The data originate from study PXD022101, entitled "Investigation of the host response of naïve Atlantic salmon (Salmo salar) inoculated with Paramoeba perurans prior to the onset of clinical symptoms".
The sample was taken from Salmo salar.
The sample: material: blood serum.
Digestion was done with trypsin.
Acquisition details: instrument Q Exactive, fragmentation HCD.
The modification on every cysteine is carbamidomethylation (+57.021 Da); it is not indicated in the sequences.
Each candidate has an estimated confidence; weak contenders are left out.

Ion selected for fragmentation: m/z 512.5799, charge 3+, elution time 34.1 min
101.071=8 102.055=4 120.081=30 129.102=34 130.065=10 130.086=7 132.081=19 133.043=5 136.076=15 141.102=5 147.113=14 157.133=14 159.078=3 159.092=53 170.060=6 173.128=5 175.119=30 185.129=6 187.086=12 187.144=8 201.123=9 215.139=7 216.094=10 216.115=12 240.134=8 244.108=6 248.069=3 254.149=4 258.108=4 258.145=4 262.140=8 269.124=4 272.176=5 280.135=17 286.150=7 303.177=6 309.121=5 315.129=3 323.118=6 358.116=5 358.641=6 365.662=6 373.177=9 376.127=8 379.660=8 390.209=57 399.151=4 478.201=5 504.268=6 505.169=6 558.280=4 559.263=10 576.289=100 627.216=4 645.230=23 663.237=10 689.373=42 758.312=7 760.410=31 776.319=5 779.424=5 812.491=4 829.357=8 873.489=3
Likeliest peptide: CSQEGTLALWSQR
Conf.: confident
Close rivals: -
PTMs: only the fixed ones
Elemental formula: C64H102N20O22S
Monoisotopic mass: 1534.7198 Da
Precursor error: -1.3 ppm
Matched intensity: 64%
Bonds covered: 10 of 12
From protein: L-rhamnose-binding lectin CSL1 isoform X1 (LOC106608489, A0A1S3SC33)
Residues: 179-191
Observed mass: 1534.718 Da
Stretches of unproven order: C1-S2, G5-T6
Fragment assignments:
y4	576.29
y3	390.21
imm(W)	159.09
y5	689.37
y6	760.41
y1	175.12
b6-H2O	645.23
y4-NH3++	280.14
int(LA-CO)	157.13
b6	663.24
y4-NH3	559.26
y3-NH3	373.18
b8-H2O	829.36
imm(Q)	101.07
int(TL-CO)	187.14
b3	376.13
int(TL)	215.14
b7-H2O	758.31
y2-NH3	286.15
y2	303.18
int(LA)	185.13
b4	505.17
b7	776.32
a1	133.04
b3-H2O	358.12
imm(E)	102.06
y4-H2O	558.28
int(QE)	258.11
y7	873.49
b2	248.07
int(QEG)	315.13